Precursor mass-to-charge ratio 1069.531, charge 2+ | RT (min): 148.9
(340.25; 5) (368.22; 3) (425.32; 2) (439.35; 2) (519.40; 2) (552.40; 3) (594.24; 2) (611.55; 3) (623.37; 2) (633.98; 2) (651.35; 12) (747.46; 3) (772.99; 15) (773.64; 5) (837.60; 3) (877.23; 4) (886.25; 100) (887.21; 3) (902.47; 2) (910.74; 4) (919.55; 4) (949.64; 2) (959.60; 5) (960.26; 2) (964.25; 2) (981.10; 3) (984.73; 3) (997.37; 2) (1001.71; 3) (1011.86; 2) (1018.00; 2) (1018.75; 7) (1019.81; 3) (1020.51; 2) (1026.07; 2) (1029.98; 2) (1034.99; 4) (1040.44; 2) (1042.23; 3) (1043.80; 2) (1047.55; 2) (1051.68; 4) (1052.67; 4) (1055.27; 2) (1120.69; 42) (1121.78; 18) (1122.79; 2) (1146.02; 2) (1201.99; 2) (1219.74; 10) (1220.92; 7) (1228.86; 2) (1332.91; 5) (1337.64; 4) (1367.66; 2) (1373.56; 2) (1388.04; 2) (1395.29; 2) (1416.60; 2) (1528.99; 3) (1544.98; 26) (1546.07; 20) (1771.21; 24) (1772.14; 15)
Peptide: (+57.02)-YFPEPDIVPLYIDDAWK - highly likely, 85%
Modified residues: carbamidomethylation on the N-terminus
Calculated mass: 2137.0408 Da
Share of listed intensity explained: 75%
Bonds covered: 10 of 16
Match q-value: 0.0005
Taxon: Staphylococcus aureus
Residues the ladder does not order: P5-D6, P9-L10, I12-D13, D14-K17
Identified fragments: 519.40 y4; 747.46 y6; 910.74 y7; 1120.69 y9; 1219.74 y10; 1332.91 y11; 1544.98 y13; 772.99 y13^2; 837.60 y14^2; 1771.21 y15; 886.25 y15^2; 959.60 y16^2; 368.22 b2; 919.55 b7; 1018.75 b8; 1228.86 b10; 877.23 y15-H2O^2; 340.25 a2; 1019.81 b8+i; 1121.78 y9+i; 1220.92 y10+i; 1546.07 y13+i; 1772.14 y15+i

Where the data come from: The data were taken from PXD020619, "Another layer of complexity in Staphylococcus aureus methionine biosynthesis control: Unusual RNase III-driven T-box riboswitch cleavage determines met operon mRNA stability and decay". The sample comes from Staphylococcus aureus subsp. aureus str. Newman. The study examines how a T-box riboswitch and RNase III/RNase J-mediated RNA decay control the methionine biosynthesis operon metICFE-mdh in Staphylococcus aureus. For proteomics, bacteria grown in chemically defined medium without methionine were given methionine and sampled over time, both for label-free protein quantification and for protein half-life determination by a SILAC-style heavy/light arginine and lysine medium switch. Recorded for this sample: strain: Newman; material: cells; medium: chemically defined medium without methionine; treatment: methionine addition after methionine deprivation; dose: 10 mM methionine; time: 60 min after methionine addition; method: Orbitrap Elite, label-free. The digest was prepared with trypsin. Ions fragmented via CID. Fragment masses are of low resolution, good to about 0.5 m/z.